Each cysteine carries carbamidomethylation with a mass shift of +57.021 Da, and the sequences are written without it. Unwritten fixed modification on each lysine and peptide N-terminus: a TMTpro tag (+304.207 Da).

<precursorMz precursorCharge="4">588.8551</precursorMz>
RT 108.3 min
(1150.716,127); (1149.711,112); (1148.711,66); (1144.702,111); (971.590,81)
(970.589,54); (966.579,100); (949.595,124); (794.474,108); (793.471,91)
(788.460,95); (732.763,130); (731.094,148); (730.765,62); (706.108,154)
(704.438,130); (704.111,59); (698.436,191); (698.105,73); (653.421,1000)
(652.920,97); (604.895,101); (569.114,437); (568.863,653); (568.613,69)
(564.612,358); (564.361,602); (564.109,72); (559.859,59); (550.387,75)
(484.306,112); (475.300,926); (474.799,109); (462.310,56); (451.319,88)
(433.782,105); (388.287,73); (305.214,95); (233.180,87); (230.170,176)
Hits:
1) KET(+79.97)PPKEVK (0.99)
Calculated mass: 2351.3972 Da; Precursor mass error: -2.5 ppm; Bond coverage: 5 of 8; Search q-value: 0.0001; Protein: Microtubule-associated protein 1B (MAP1B, P46821); Residues: 702-710; Species: Homo sapiens; Precursor neutral mass: 2351.391 Da
Annotation: 305.214 [tag ion] | 433.782 [b(2)++] | 451.319 [y(1)+] | 475.300 [b(3)-H3PO4++] | 550.387 [y(2)+] | 564.361 [prec-H3PO4++++] | 564.612 [prec-H3PO4++++ 13C] | 604.895 [y(5)++] | 653.421 [y(6)++] | 949.595 [b(3)-H3PO4+]

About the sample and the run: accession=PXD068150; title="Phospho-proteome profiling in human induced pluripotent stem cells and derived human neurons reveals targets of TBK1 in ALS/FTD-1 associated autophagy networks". Sample organism: Homo sapiens. The sample: method: TMTpro 18-plex, Orbitrap HCD MS2. Enzyme: trypsin. Fragmentation was carried out by HCD.